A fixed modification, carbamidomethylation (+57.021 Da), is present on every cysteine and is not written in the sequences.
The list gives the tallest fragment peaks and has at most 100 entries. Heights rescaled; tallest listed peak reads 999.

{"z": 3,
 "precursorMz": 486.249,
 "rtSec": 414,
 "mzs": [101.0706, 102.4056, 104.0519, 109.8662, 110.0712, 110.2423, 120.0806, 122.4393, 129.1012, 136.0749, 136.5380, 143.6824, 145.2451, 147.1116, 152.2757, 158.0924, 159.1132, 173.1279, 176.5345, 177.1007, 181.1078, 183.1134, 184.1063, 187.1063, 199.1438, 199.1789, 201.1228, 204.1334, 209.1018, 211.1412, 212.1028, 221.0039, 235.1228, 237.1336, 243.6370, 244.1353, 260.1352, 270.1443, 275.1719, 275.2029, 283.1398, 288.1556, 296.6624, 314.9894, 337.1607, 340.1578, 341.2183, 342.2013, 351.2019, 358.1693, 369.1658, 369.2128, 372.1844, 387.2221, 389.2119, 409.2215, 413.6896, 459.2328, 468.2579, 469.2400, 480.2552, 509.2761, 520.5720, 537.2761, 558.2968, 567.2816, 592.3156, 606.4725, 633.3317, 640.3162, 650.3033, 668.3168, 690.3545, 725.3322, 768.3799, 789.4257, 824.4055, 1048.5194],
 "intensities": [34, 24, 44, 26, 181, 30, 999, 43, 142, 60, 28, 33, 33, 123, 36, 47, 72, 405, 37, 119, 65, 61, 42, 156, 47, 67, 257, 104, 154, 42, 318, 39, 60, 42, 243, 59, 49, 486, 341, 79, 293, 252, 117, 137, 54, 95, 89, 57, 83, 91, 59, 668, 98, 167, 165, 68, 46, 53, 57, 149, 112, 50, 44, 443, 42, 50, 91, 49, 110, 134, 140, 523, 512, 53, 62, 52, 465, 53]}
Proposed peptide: TVAHAGMVGFPNAGK
P(correct): 99%
Modified residues: none
Chemical formula: C64H101N19O18S
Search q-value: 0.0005
Precursor neutral mass: 1455.725 Da
Fragment ions:
120.0806	imm F
668.3168	b7
690.3545	y7
824.4055	b9
537.2761	b6
173.1279	a2
275.1719	y3
212.1028	PN internal
283.1398	PNA internal
201.1228	b2
243.6370	y5++
110.0712	imm H
389.2119	y4
187.1063	y2-NH3
209.1018	AH internal
469.2400	y5-NH3
129.1012	y1-H2O
650.3033	b7-H2O
147.1116	y1
480.2552	b5
633.3317	y6
204.1334	y2
372.1844	y4-NH3
340.1578	PNAG internal
409.2215	b4
181.1078	AH-CO internal
183.1134	b2-H2O
235.1228	y5-NH3++
337.1607	AHAG internal
1048.5194	y11
789.4257	y8
260.1352	b6-H2O++
104.0519	imm M
184.1063	PN-CO internal

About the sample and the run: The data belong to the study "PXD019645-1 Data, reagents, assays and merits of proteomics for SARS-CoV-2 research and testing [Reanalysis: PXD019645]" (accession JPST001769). Proteins were proteolysed with trypsin. Spectra were acquired on Orbitrap Fusion Lumos.